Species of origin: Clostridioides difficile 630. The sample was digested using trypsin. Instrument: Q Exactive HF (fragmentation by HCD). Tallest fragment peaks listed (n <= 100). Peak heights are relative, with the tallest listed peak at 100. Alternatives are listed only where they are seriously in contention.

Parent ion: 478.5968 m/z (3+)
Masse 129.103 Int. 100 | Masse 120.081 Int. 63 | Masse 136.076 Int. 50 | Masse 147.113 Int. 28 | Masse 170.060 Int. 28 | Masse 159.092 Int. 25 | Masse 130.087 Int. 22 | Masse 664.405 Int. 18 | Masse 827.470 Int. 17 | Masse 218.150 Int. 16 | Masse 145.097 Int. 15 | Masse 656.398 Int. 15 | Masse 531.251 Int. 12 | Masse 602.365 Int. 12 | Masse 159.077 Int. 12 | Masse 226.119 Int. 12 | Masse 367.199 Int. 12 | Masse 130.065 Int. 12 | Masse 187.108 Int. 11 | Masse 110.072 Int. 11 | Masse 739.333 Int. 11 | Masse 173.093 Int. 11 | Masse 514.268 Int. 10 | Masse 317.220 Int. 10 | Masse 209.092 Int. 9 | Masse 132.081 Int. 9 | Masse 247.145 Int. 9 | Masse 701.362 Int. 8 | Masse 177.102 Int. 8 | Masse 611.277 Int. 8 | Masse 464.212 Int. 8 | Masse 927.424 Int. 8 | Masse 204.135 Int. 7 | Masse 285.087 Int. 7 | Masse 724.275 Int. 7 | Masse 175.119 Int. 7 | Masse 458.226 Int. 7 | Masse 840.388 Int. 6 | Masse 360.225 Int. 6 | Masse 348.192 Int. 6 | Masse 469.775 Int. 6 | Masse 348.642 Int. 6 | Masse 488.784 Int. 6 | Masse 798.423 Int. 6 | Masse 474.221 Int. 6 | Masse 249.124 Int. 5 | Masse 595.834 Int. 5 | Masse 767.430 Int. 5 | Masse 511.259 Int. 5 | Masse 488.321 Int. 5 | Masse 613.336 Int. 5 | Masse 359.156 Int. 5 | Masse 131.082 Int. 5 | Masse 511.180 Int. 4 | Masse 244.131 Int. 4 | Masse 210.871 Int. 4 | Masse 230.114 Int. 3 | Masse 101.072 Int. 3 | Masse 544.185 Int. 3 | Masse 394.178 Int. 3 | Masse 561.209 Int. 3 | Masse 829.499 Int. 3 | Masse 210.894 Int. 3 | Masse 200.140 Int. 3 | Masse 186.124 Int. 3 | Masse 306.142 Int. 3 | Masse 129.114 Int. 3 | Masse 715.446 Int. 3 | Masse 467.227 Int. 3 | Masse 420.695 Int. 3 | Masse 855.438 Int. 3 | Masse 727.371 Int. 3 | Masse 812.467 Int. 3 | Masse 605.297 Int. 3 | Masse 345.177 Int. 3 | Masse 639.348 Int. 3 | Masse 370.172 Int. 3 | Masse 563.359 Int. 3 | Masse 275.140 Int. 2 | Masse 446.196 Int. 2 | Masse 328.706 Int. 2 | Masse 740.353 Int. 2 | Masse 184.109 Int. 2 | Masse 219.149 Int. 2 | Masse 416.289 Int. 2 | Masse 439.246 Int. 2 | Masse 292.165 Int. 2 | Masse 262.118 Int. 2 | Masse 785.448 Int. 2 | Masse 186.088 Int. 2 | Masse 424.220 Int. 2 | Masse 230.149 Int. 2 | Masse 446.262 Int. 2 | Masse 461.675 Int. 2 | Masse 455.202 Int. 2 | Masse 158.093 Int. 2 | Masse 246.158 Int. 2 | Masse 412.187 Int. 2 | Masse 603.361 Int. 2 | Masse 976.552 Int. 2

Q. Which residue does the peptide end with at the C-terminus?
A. Lysine [K].

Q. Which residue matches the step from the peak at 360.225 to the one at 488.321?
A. The spacing of 128.096 matches lysine (K), whose residue mass is 128.095.

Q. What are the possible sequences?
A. DKDVFNINKNVK (high, 99%)

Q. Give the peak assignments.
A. 120.081 (imm(F)) | 129.103 (y1-H2O) | 130.087 (y1-NH3) | 147.113 (y1) | 226.119 (b2-H2O) | 244.131 (b2) | 359.156 (b3) | 360.225 (y3) | 458.226 (b4) | 488.321 (y4) | 488.784 (y8++) | 595.834 (y10++) | 602.365 (y5) | 605.297 (b5) | 715.446 (y6) | 812.467 (y7-NH3) | 829.499 (y7) | 976.552 (y8)
Likely co-fragmented peptide: KYTFVVAK, charge 2, m/z 478.28; its peaks: 218.150 (y2) | 292.165 (b2) | 317.220 (y3) | 416.289 (y4) | 563.359 (y5) | 639.348 (b5) | 664.405 (y6) | 827.470 (y7)